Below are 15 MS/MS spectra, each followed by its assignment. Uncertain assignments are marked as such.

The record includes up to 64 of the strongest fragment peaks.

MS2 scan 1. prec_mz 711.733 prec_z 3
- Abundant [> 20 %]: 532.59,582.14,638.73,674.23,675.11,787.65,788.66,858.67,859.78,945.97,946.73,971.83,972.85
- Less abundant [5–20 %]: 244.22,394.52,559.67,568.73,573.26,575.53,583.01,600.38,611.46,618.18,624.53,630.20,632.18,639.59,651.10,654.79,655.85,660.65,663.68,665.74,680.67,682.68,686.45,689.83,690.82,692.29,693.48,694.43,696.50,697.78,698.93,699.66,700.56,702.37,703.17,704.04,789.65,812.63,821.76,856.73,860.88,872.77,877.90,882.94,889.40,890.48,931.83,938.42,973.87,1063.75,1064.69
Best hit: RGAAGLFFNEVLAPYLGIPK
Certainty: probable, 90%
Marked peaks:
ion	m/z
y2	244.22
y7	787.65
y8	858.67
y9	971.83
b10	1063.75
b10(2+)	532.59
b11(2+)	582.14
b12(2+)	638.73
b13(2+)	674.23
b17(2+)	889.40
b18(2+)	945.97
y7 M+1	788.66
y8 M+1	859.78
y9 M+1	972.85

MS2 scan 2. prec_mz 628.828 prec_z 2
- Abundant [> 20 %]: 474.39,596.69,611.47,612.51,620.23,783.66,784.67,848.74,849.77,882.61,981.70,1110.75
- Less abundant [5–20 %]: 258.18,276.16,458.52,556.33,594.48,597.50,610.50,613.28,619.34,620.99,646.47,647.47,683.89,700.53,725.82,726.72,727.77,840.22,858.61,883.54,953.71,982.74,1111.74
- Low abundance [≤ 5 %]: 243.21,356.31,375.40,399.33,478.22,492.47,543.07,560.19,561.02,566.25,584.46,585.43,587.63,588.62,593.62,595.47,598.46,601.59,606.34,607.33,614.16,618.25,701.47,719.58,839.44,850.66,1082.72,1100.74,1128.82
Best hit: RELPDGDVVEK
Certainty: confident, 99%
Marked peaks:
ion	m/z
y3	375.40
y4	474.39
y6	646.47
y8	858.61
y10	1100.74
b3	399.33
b5	611.47
b7	783.66
b8	882.61
b9	981.70
b10	1110.75
b5-NH3	594.48
precursor-H2O(2+)	620.23
y6 M+1	647.47
b7 M+1	784.67
b8 M+1	883.54
b9 M+1	982.74
b10 M+1	1111.74

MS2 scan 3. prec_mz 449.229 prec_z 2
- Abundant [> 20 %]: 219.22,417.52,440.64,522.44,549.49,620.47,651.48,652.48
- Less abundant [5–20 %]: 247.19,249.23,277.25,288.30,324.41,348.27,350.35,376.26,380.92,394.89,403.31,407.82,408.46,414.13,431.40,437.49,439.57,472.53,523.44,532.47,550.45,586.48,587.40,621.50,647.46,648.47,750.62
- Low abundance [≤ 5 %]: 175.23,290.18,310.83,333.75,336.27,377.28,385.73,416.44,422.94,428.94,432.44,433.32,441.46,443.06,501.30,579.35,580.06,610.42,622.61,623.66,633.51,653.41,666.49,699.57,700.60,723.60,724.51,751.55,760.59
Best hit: M(+15.99)VEAYLR
Certainty: probable, 95%
Marked peaks:
ion	m/z
y1	175.23
y2	288.30
y4	522.44
y5	651.48
b2	247.19
b3	376.26
b5	610.42
y3-H2O	433.32
y5-H2O	633.51
a2	219.22
a3	348.27
precursor-H2O(2+)	440.64
b3 M+1	377.28
y4 M+1	523.44
y5 M+1	652.48

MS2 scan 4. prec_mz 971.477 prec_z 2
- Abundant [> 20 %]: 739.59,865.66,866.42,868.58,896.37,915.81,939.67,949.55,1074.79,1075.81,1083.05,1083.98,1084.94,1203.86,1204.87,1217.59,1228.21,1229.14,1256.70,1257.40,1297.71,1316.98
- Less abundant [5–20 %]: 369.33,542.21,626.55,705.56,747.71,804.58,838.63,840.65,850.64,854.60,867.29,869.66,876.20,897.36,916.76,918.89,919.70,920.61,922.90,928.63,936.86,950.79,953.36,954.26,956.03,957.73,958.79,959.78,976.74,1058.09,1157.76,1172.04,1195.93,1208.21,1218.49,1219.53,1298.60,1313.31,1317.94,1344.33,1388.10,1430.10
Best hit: YVEYALEVPMYFVYR
Certainty: probable, 90%
Marked peaks:
ion	m/z
y5	747.71
y8	1074.79
y9	1203.86
y10	1316.98
b5	626.55
b6	739.59
b7	868.58
b7-H2O	850.64
a8	939.67
y13(2+) or a7	840.65
b7 M+1	869.66
y8 M+1	1075.81
y9 M+1	1204.87
y10 M+1	1317.94

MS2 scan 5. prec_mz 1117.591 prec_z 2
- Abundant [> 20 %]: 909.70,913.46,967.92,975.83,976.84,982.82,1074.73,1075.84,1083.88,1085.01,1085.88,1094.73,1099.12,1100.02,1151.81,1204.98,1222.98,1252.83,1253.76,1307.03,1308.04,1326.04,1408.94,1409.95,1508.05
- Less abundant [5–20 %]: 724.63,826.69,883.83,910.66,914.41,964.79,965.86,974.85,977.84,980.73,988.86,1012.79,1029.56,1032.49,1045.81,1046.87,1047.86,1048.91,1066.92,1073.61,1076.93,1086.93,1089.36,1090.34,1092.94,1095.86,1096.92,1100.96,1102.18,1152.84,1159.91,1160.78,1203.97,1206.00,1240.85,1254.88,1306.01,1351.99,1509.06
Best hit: IINISSVVGVTGNAGQANYSAAK
Certainty: probable, 90%
Marked peaks:
ion	m/z
y7	724.63
y9	909.70
y10	980.73
y11	1094.73
y12	1151.81
y13	1252.83
y14	1351.99
y15	1408.94
y16	1508.05
b8	826.69
b9	883.83
b10	982.82
b11	1083.88
b14	1326.04
b10-H2O	964.79
y9 M+1	910.66
b11 M+1	1085.01
y11 M+1	1095.86
y12 M+1	1152.84
y13 M+1	1253.76
y15 M+1	1409.95
y16 M+1	1509.06

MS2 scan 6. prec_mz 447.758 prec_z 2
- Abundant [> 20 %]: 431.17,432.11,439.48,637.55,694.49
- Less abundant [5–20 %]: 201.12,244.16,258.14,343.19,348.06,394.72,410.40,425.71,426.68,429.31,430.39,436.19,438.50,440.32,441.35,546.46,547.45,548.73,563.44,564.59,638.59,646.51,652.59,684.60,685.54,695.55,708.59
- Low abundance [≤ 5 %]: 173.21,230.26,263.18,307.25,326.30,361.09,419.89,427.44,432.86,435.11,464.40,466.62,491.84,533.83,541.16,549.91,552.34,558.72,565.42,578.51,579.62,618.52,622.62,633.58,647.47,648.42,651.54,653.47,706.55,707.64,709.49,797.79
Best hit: ISWFITK
Certainty: likely, 65%
Marked peaks:
ion	m/z
y5	694.49
y5(2+)	348.06
b2	201.12
y3-H2O	343.19
a2	173.21
y5 M+1	695.55

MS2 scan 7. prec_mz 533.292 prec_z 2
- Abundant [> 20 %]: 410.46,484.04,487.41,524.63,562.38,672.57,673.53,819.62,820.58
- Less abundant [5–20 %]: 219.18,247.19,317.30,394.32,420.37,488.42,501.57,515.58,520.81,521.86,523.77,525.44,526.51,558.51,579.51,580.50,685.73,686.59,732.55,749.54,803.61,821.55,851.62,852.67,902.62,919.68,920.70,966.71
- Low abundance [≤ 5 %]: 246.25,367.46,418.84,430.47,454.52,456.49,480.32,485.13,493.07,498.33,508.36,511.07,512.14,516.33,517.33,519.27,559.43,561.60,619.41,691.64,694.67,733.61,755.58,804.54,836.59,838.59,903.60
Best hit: VFM(+15.99)NAGLAVK
Certainty: confident, 99%
Marked peaks:
ion	m/z
y2	246.25
y3	317.30
y4	430.47
y5	487.41
y6	558.51
y7	672.57
y8	819.62
y8(2+)	410.46
y9	966.71
y9(2+)	484.04
b2	247.19
b3	394.32
b4	508.36
b5	579.51
b7	749.54
b9	919.68
b5-NH3	562.38
b6-NH3	619.41
b7-NH3	732.55
b8-NH3	803.61
b9-NH3	902.62
a2	219.18
a4	480.32
precursor-H2O(2+)	524.63
y5 M+1	488.42
y6 M+1	559.43
b5 M+1	580.50
y7 M+1	673.53
b7-NH3 M+1	733.61
b8-NH3 M+1	804.54
b9-NH3 M+1	903.60
b9 M+1	920.70

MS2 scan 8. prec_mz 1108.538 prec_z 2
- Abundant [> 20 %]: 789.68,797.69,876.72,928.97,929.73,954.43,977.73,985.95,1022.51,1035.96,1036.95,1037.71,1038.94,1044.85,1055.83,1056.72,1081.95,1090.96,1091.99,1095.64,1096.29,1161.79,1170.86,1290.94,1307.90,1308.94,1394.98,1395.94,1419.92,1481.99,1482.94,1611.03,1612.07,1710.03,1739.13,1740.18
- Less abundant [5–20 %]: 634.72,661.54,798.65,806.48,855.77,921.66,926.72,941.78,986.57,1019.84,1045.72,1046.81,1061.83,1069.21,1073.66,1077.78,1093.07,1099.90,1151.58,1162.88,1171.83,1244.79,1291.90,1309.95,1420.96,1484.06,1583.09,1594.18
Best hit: VFLFVESSHDEEYRPAYK
Certainty: confident, 99%
Marked peaks:
ion	m/z
y5	634.72
y6	797.69
y7	926.72
y8	1055.83
y9	1170.86
y10	1307.90
y11	1394.98
y12	1481.99
y13	1611.03
y14	1710.03
y14(2+)	855.77
y16(2+)	985.95
b9	1046.81
b10	1161.79
b11	1290.94
b12	1419.92
b13	1583.09
b14	1739.13
b16(2+)	954.43
b17(2+)	1035.96
precursor-H2O(2+)	1099.90
y6 M+1	798.65
y8 M+1	1056.72
b10 M+1	1162.88
y9 M+1	1171.83
b11 M+1	1291.90
y10 M+1	1308.94
y11 M+1	1395.94
b12 M+1	1420.96
y12 M+1	1482.94
y13 M+1	1612.07
b14 M+1	1740.18

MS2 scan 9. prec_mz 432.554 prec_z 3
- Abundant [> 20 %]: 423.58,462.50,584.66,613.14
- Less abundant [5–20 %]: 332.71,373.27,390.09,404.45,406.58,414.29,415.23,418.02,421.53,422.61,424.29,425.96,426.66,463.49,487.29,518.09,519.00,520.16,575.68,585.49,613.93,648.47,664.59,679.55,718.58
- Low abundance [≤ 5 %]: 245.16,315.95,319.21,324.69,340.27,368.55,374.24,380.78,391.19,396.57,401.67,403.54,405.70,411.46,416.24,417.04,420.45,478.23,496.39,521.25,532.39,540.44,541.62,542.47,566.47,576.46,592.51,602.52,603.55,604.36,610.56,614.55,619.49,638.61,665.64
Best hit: AGEDFKWALMK
Certainty: confident, 98%
Marked peaks:
ion	m/z
y9(2+)	584.66
y10(2+)	613.14
b4	373.27
y4 or y7(2+)	462.50
y8(2+) or b5	520.16
b10(2+) or y9-H2O(2+)	575.68
y5 or b6	648.47
precursor-H2O(3+)	426.66
b4 M+1	374.24

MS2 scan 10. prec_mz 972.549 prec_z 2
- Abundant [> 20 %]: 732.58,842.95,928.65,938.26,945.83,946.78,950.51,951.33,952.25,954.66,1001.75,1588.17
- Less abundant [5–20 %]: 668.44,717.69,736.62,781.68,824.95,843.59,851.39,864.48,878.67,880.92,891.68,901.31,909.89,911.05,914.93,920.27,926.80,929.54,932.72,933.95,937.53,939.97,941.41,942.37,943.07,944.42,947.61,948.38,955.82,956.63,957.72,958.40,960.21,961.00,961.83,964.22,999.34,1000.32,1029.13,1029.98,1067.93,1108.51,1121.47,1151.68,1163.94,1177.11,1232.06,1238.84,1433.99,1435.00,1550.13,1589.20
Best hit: TVRPVVETGYENVLLVR
Certainty: probable, 90%
Marked peaks:
ion	m/z
b8-H2O	864.48

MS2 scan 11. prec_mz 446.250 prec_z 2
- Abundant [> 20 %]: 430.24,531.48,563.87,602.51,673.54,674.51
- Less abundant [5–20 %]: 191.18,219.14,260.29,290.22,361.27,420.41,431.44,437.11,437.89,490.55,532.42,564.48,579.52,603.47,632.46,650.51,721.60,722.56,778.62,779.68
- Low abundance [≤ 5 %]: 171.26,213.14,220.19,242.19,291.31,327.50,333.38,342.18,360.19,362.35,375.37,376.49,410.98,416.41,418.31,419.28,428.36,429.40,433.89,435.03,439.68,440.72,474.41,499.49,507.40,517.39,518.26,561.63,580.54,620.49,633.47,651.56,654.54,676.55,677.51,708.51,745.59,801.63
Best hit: AFAAGVDIK
Certainty: confident, 99%
Marked peaks:
ion	m/z
y2	260.29
y3	375.37
y4	474.41
y5	531.48
y6	602.51
y7	673.54
b2	219.14
b3	290.22
b4	361.27
b5	418.31
b6	517.39
b7	632.46
b8	745.59
a2	191.18
precursor-H2O(2+)	437.11
b4 M+1	362.35
b6 M+1	518.26
y5 M+1	532.42
y6 M+1	603.47
b7 M+1	633.47
y7 M+1	674.51

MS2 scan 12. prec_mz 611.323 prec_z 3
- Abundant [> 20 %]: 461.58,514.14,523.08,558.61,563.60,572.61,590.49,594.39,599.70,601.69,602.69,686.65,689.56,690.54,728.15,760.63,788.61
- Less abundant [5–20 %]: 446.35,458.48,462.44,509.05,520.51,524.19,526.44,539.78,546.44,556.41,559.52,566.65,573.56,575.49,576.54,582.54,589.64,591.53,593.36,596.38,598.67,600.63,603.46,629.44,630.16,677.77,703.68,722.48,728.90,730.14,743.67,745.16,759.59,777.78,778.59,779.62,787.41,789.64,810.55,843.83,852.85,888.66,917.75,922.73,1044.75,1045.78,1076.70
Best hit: FRGLTPDQEVVESNLK
Certainty: confident, 99%
Marked peaks:
ion	m/z
y5	590.49
y6	689.56
y7	788.61
y8	917.75
y11(2+)	629.44
b5	575.49
b8(2+)	458.48
b9	1044.75
b9(2+)	523.08
b10(2+)	572.61
b12(2+)	686.65
b15(2+)	843.83
b10-H2O(2+)	563.60
a7	759.59
b5 M+1	576.54
y5 M+1	591.53
y6 M+1	690.54
y7 M+1	789.64

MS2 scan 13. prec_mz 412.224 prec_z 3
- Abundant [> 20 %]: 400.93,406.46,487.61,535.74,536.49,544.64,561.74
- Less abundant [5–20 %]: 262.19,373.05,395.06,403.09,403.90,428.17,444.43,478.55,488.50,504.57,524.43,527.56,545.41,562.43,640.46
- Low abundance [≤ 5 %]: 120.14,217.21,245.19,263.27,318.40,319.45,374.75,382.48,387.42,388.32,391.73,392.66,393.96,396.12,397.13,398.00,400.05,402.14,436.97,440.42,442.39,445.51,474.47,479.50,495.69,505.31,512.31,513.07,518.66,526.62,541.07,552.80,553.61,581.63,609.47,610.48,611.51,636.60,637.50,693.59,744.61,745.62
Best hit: FNTQYHALLK
Certainty: confident, 99%
Marked peaks:
ion	m/z
y4	444.43
y6	744.61
y6(2+)	373.05
y8(2+)	487.61
y9(2+)	544.64
b2	262.19
y8-H2O(2+)	478.55
precursor-H2O(3+)	406.46
y4 M+1	445.51

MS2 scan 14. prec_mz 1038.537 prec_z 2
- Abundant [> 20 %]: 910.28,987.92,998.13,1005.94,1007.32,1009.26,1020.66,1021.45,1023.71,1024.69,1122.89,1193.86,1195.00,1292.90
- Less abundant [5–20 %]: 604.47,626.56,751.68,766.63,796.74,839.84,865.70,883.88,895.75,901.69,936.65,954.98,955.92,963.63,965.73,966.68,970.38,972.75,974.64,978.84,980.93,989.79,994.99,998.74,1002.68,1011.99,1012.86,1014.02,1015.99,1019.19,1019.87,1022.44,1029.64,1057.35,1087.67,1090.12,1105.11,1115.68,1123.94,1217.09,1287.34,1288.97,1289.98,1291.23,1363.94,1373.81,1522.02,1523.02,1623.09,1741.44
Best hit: EKPVTGTAVAVGSGAFGEDGVK
Certainty: confident, 99%
Marked peaks:
ion	m/z
y6	604.47
y7	751.68
y10	966.68
y11	1023.71
y12	1122.89
y13	1193.86
y14	1292.90
y15	1363.94
y17	1522.02
y18	1623.09
y20(2+)	910.28
b9	883.88
b8-H2O	766.63
b9-H2O	865.70
precursor-H2O(2+)	1029.64
y11 M+1	1024.69
y12 M+1	1123.94
y13 M+1	1195.00
y17 M+1	1523.02

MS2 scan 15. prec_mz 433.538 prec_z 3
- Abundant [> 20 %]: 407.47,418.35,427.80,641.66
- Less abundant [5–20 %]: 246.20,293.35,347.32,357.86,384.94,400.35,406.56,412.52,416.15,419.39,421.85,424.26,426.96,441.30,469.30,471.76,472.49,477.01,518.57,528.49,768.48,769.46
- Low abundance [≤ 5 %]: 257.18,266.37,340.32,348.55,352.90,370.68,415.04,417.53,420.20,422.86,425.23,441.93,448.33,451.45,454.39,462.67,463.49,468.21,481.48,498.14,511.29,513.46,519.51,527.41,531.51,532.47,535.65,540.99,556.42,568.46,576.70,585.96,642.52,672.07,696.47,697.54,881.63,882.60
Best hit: QDLEVESHDAR
Certainty: confident, 99%
Marked peaks:
ion	m/z
y2	246.20
y4	498.14
y7(2+)	407.47
y6(2+) or b6(2+)	357.86
b9-H2O(2+) or b9-NH3(2+)	518.57
precursor-H2O(3+)	427.80

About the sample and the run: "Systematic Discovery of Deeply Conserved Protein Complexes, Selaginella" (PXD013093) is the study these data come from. Sample species: Selaginella moellendorffii. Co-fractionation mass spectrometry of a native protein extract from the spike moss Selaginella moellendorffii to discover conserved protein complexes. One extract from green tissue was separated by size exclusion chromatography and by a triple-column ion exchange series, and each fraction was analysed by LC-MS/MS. Digest: trypsin. Instrument = Orbitrap Fusion Lumos. Fragment masses are of low resolution, good to about 0.5 m/z.